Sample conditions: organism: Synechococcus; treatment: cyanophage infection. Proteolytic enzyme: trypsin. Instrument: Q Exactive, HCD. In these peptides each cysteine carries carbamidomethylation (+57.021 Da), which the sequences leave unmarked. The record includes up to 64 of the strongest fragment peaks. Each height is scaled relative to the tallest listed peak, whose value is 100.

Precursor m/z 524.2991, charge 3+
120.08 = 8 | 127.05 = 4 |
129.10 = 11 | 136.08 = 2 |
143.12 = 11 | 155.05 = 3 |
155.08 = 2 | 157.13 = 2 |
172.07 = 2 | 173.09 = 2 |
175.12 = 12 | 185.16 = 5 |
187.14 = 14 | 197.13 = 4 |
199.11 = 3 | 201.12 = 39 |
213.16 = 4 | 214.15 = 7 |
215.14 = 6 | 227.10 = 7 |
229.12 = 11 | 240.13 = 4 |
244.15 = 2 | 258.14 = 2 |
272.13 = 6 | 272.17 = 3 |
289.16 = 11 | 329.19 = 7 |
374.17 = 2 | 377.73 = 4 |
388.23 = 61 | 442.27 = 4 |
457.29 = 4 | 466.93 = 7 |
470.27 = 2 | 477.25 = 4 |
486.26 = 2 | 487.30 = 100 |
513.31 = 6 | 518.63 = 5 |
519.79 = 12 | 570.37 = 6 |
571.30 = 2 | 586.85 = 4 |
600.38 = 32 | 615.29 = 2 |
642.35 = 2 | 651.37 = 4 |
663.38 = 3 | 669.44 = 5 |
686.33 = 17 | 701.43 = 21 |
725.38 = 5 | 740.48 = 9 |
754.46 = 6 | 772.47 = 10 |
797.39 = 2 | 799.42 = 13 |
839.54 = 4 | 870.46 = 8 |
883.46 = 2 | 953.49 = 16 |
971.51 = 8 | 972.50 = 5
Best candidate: DIEKEALATLVVNR, confident
Mods: none | Chemical formula: C68H119N19O23 | Theoretical neutral mass: 1569.8726 Da | Matched intensity: 74% | Observed mass: 1569.875 Da | Termini: one end was not made by the enzyme | Order taken from the database: D1-I2, E3-K4
Interpreted peaks: 487.30 = y4; 388.23 = y3; 201.12 = a2; 600.38 = y5; 701.43 = y6; 686.33 = b6; 953.49 = b9-H2O; 187.14 = int. TL-CO; 799.42 = b7; 175.12 = y1; 289.16 = y2; 229.12 = b2; 772.47 = y7; 870.46 = b8; 971.51 = b9; 215.14 = int. TL; 272.13 = y2-NH3; 754.46 = y7-H2O; 185.16 = int. LV-CO; 240.13 = int. EK-H2O; 197.13 = int. TL-H2O; 213.16 = int. LV; 477.25 = b9-H2O 2+; 442.27 = int. KEAL; 377.73 = y7-H2O 2+; 663.38 = y12-NH3 2+; 486.26 = b4; 173.09 = int. AT; 470.27 = y4-NH3; 615.29 = b5; 244.15 = y4 2+; 258.14 = int. EK; 155.08 = int. AT-H2O